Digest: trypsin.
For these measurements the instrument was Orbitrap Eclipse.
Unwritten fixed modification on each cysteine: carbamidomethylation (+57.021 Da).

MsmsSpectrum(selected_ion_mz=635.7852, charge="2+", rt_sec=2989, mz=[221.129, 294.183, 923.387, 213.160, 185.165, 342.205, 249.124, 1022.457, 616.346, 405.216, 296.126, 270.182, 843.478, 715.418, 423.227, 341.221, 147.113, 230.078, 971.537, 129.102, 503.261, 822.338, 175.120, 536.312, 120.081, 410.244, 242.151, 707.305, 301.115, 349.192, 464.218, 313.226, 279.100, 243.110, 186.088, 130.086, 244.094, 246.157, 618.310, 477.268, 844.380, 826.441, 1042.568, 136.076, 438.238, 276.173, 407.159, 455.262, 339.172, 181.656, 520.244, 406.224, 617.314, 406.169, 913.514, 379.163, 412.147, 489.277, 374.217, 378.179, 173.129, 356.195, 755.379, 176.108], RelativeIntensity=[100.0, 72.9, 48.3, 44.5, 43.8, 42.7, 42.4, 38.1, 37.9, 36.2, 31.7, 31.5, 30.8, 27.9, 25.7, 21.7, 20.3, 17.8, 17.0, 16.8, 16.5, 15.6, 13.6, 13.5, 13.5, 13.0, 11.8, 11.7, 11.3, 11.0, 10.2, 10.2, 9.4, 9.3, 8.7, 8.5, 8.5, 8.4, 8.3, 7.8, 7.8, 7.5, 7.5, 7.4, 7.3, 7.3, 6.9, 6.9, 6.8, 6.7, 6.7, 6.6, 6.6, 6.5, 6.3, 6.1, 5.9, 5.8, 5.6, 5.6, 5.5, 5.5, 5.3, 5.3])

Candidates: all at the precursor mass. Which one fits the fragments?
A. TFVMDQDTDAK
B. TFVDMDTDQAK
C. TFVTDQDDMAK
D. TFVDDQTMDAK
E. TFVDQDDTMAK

Best fit: C
Matching b and y ions: 4 for A, 4 for B, 8 for C, 5 for D and 5 for E.

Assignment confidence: firm, 99%
Matched peaks: 120.081 -> immonium F, 129.102 -> y1-H2O, 130.086 -> y1-NH3, 147.113 -> y1, 221.129 -> a2, 249.124 -> b2, 349.192 -> y3, 464.218 -> y4, 707.305 -> y6, 822.338 -> y7, 923.387 -> y8, 1022.457 -> y9
Likely also present: DNAQQVIEQAR (2+, m/z 636.32): 175.120 -> y1, 230.078 -> b2, 246.157 -> y2, 301.115 -> b3, 374.217 -> y3, 503.261 -> y4, 616.346 -> y5, 715.418 -> y6, 971.537 -> y8, 1042.568 -> y9